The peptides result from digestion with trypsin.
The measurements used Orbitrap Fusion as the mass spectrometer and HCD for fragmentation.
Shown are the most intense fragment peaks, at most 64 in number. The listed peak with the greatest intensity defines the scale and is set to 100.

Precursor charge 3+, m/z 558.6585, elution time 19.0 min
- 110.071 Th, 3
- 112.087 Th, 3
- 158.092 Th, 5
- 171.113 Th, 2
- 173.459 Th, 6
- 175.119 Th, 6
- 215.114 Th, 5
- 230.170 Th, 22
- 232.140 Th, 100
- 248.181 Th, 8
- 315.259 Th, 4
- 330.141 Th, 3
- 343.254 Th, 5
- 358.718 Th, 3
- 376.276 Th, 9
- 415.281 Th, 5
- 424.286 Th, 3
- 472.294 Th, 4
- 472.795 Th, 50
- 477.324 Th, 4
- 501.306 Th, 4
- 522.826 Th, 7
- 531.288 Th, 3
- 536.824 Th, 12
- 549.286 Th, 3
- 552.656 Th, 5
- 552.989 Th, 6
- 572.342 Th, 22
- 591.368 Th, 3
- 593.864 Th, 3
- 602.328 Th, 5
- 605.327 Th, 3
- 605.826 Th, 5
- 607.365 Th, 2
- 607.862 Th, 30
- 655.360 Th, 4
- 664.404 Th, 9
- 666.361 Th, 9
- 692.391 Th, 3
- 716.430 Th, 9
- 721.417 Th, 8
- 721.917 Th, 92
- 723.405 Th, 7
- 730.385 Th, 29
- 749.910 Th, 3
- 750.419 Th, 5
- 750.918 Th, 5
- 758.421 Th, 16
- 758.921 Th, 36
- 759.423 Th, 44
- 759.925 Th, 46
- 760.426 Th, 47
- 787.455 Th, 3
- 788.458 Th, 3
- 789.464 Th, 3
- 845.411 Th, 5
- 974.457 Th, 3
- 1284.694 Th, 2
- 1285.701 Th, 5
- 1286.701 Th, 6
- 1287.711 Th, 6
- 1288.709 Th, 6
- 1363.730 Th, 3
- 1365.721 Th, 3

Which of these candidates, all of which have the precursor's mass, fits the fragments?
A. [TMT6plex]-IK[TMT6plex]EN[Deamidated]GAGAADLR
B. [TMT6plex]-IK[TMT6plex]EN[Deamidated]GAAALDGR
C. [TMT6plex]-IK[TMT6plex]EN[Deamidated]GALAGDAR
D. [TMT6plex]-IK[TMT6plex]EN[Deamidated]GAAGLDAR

B = [TMT6plex]-IK[TMT6plex]EN[Deamidated]GAAALDGR. Count of matched b and y ions: 12 for A, 17 for B, 12 for C and 14 for D.

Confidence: 0.99
Identified fragments:
112.087 → Imm-R-NH3
158.092 → y1-NH3
175.119 → y1
215.114 → y2-NH3
230.170 → intact tag
232.140 → y2
315.259 → a1
330.141 → y3-NH3
343.254 → b1
415.281 → b3(2+)
472.795 → b4(2+)
501.306 → b5(2+)
531.288 → y5
536.824 → b6(2+)
552.656 → parent-H2O(3+)
552.989 → parent-H2O(3+)+i
572.342 → b7(2+)
602.328 → y6
607.862 → b8(2+)
664.404 → b9(2+)
666.361 → y11(2+)
721.917 → b10(2+)
730.385 → y8
845.411 → y9
974.457 → y10